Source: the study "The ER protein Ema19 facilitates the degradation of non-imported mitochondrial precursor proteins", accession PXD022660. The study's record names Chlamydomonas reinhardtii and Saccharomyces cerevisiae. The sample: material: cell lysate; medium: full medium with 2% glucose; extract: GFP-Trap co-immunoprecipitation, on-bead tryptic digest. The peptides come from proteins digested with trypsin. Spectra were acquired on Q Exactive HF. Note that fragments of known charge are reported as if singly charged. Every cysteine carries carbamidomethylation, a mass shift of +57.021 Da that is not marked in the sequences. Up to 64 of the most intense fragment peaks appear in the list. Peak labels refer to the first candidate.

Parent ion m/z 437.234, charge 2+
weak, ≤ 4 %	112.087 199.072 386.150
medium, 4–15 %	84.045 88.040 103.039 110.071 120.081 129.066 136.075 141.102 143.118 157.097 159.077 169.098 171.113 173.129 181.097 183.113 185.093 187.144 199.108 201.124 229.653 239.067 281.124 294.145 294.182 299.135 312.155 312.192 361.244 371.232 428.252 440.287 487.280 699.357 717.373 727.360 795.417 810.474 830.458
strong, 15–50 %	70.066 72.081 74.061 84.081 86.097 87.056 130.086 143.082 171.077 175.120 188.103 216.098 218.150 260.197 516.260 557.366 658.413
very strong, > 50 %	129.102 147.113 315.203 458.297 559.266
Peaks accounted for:
m/z 70.066: immonium P
m/z 84.081: immonium K-NH3
m/z 86.097: immonium L/I
m/z 88.040: immonium D
m/z 112.087: immonium R-NH3
m/z 129.102: a1
m/z 130.086: y1-NH3
m/z 141.102: internal-PA-CO
m/z 147.113: y1
m/z 157.097: b1
m/z 169.098: internal-PA
m/z 201.124: y2-NH3
m/z 218.150: y2
m/z 315.203: y3
m/z 559.266: b4
m/z 699.357: y6-H2O
m/z 717.373: y6
m/z 727.360: b6
Top candidate: (+43.01)-IMRDPAK
Chance of being right: 85%
PTMs: carbamylation on the N-terminus
Calculated mass: 872.4538 Da
Intensity explained: 47%
Bonds covered: 4 of 6
Measured neutral mass: 872.453 Da
Order taken from the database: M2-D4